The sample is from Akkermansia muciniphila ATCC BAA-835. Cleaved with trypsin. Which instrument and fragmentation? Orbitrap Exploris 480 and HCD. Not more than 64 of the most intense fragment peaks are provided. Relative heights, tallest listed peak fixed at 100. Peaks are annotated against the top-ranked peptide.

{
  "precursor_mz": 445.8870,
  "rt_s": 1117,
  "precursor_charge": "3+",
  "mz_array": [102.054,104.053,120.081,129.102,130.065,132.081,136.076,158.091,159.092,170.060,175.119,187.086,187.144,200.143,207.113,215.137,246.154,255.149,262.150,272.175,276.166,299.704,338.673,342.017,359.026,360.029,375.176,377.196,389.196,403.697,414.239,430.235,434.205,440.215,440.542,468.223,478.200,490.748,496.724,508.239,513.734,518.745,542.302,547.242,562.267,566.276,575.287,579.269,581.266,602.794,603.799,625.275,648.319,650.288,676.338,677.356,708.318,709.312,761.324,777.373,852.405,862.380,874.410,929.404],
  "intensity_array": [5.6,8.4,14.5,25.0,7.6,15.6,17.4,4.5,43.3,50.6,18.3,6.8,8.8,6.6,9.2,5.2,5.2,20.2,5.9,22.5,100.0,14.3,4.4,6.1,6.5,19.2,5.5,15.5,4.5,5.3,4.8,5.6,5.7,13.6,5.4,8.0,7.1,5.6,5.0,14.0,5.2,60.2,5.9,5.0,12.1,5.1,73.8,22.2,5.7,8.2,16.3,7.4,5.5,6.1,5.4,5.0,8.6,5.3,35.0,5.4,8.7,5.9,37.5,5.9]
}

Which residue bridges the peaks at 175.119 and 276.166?
Peak-to-peak difference 101.047; matches threonine (T), residue mass 101.048.

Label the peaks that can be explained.
y1 +R at 175.119, y2 +T at 276.166, y6 at 650.288, y7^2 +R at 403.697, y8^2 +E at 468.223, y9^2 +T at 518.745, y10^2 +L at 575.287, b10^2 at 581.266, y1-NH3 at 158.091, y10-H2O^2 at 566.276, a2 at 272.175, precursor-NH3^3 at 440.215, int. LT-CO at 187.144, int. LT at 215.137, E immonium at 102.054, M immonium at 104.053, W immonium at 159.092

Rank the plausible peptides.
* WLTERAGMDTR | 99%
Probable second peptide in the scan: KREVLEAMMAR, 3+, precursor 445.24. Ions: y2 at 246.154, y3 at 377.196, y4 at 508.239, y5 at 579.269, y6 at 708.318